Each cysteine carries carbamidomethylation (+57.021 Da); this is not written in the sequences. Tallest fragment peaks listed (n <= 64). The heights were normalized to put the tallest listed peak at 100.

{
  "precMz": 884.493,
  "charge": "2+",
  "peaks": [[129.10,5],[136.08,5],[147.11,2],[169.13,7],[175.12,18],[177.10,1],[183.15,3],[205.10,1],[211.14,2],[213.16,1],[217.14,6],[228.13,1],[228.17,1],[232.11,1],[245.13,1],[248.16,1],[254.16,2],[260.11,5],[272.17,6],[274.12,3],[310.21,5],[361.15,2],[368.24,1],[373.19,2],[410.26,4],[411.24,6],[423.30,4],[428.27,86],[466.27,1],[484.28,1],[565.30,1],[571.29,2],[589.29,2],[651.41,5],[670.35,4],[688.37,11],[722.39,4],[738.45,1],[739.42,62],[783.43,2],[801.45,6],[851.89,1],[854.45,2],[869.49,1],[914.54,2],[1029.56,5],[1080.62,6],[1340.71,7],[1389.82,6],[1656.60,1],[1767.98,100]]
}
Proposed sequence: GFSSPLVIIDPVDPRR
Probability: 99%
Modified residues: none
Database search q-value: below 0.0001
Protein match: CCA-adding enzyme (cca, A0A060HNR9)
Protein positions: 224-239
Neutral mass: 1766.971 Da
Order taken from the database: G1-F2, P5-L6, P11-D13, P14-R15
What each peak is: 175.12 = y1, 177.10 = a2, 183.15 = internal-PL-CO, 205.10 = b2, 211.14 = internal-PL, 213.16 = internal-LV, 254.16 = internal-PR, 274.12 = b3-H2O, 310.21 = internal-PLV, 361.15 = b4-H2O, 410.26 = y3-H2O, 411.24 = y3-NH3, 423.30 = internal-PLVI, 428.27 = y3, 565.30 = internal-PVDPR, 571.29 = b6-H2O, 589.29 = b6, 651.41 = internal-PLVIID, 670.35 = b7-H2O, 688.37 = b7, 722.39 = y6-NH3, 739.42 = y6, 783.43 = b8-H2O, 801.45 = b8, 854.45 = y7, 914.54 = b9, 1029.56 = b10, 1080.62 = y9, 1340.71 = b13, 1389.82 = y12, 1767.98 = precursor

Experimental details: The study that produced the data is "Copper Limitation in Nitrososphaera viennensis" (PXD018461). organism=Nitrososphaera viennensis EN76. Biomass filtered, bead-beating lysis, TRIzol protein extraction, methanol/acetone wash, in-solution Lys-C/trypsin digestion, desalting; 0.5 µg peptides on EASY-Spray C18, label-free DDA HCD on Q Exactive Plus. Sample conditions: strain: EN76; material: cells; treatment: copper limitation (TETA chelator); time: 13 days; extract: TRIzol protein extract. Protease for the digest: trypsin. Acquired on Q Exactive Plus. Fragment peaks have been charge-reduced to 1+ wherever their charge could be determined.